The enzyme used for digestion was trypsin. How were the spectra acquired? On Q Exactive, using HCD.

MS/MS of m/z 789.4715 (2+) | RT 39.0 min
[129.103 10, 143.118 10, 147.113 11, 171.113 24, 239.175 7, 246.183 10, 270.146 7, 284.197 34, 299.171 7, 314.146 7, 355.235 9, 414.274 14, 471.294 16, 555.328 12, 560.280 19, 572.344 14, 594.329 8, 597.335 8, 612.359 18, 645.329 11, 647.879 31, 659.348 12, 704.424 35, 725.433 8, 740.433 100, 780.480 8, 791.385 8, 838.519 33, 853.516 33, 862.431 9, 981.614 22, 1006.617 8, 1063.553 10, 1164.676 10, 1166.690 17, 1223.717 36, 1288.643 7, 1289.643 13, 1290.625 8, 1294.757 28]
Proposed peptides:
1. AVIAGGQKLPATGPAVK (0.99)
Modifications: none
Monoisotopic mass: 1576.9301 Da
Precursor mass error: -1.0 ppm
Matched intensity: 82%
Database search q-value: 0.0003
Neutral mass: 1576.928 Da
Residues whose order the peaks leave open: A1-V2, G6-Q7, P10-A11, P14-A15
Matched peaks:
y1-H2O	129.103
a2	143.118
y1	147.113
b2	171.113
y2	246.183
int PAT	270.146
b3	284.197
int IAGG	299.171
int AGGQ	314.146
b4	355.235
y4	414.274
y5	471.294
y6	572.344
b7	597.335
y13²⁺	612.359
y14²⁺	647.879
y15²⁺	704.424
b8	725.433
y8	740.433
precursor-H2O²⁺	780.480
b9	838.519
y9	853.516
y10	981.614
b11	1006.617
b13	1164.676
y12	1166.690
y13	1223.717
y14	1294.757